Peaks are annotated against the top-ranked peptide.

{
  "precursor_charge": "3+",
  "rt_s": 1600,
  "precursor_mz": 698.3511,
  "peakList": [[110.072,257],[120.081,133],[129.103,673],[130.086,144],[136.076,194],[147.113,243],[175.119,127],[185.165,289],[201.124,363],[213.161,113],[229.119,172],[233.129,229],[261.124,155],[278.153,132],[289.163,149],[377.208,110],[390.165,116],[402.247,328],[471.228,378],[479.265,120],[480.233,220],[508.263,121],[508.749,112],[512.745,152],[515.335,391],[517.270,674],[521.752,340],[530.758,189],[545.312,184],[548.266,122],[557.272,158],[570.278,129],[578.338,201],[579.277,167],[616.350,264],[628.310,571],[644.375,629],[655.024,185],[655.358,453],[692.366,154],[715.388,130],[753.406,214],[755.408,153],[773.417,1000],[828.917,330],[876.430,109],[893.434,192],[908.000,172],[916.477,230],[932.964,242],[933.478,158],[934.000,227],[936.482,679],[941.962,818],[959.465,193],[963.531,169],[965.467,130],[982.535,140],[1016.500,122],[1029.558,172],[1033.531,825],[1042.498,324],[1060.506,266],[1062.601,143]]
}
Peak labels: 175.119 is y1 +R; 289.163 is y2 +N; 402.247 is y3 +L; 515.335 is y4 +I; 644.375 is y5 +E; 773.417 is y6 +E; 936.482 is y7 +Y; 1033.531 is y8 +P; 517.270 is y8++; 876.430 is y14++; 932.964 is y15++ +L; 229.119 is b2 +EV; 479.265 is b4 +LH; 578.338 is b5 +V; 715.388 is b6 +H; 959.465 is b8 +ED; 480.233 is b8++; 1060.506 is b9 +T; 530.758 is b9++; 579.277 is b10++ +P; 755.408 is y6-H2O; 1016.500 is y8-NH3; 508.263 is y8-H2O++; 471.228 is b8-H2O++; 1042.498 is b9-H2O; 521.752 is b9-H2O++; 570.278 is b10-H2O++; 201.124 is a2; 185.165 is internal-VL-CO; 213.161 is internal-VL; 233.129 is internal-PY-CO; 261.124 is internal-PY; 390.165 is internal-PYE; 110.072 is imm H; 136.076 is imm Y
Best match: EVLHVHEDTPYEEILNR [high, 99%]
Molecular formula: C92H141N25O31 | Theoretical neutral mass: 2092.0225 Da | Explained intensity: 59% | Bond coverage: 14 of 16 | Precursor neutral mass: 2092.031 Da
Probable second peptide in the scan: KPPINLENGVIYHAGPIMK (3+), giving 147.113 is y1; 278.153 is y2; 545.312 is y5; 616.350 is y6; 753.406 is y7; 916.477 is y8; 963.531 is b9; 1029.558 is y9; 1062.601 is b10

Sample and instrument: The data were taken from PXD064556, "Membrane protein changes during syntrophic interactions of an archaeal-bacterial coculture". The study's record names Nitratidesulfovibrio vulgaris str. Hildenborough and Methanococcus maripaludis S2. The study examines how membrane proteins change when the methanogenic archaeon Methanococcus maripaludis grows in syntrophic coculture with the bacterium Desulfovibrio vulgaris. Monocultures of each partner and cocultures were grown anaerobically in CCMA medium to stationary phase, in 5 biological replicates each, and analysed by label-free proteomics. Digestion of the proteins employed trypsin. MS instrument: Orbitrap Exploris 480 | fragmentation: HCD.